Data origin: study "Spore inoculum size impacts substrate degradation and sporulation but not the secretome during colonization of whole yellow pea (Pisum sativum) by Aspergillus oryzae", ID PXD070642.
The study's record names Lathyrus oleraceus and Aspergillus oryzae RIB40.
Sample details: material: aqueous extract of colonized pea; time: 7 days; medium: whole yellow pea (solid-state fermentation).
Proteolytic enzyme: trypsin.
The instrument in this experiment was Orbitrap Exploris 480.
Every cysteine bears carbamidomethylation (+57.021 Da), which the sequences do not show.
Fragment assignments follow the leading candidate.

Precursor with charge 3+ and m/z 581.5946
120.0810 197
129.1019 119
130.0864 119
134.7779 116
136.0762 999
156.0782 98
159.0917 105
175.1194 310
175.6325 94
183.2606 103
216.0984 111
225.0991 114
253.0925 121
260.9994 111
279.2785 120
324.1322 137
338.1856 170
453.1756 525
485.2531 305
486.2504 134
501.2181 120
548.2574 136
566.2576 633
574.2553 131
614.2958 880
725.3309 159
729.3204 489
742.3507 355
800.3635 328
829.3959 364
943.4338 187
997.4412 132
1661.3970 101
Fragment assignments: y1 (175.12) | y2 (338.19) | y3 (485.25) | y4 (614.30) | y5 (742.35) | y6 (829.40) | y7 (943.43) | b2 (253.09) | b3 (324.13) | b4 (453.18) | b5 (566.26) | b6 (729.32) | b7 (800.36) | b9^2 (501.22) | y5-NH3 (725.33) | y8-NH3 (997.44) | a2 (225.10) | internal SQ (216.10) | imm(F) (120.08) | imm(Y) (136.08)
Top candidate: N[+0.9840]HAEIYANSQEFYR
P(correct): 98%
PTMs: deamidation on N1
Error: -4.4 ppm
Intensity explained: 82%
Bond coverage: 12 of 13
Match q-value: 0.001
From protein: DNA, SC038 (AO090038000471, Q2U2F8)
Precursor neutral mass: 1741.762 Da
Residues the ladder does not order: N1-H2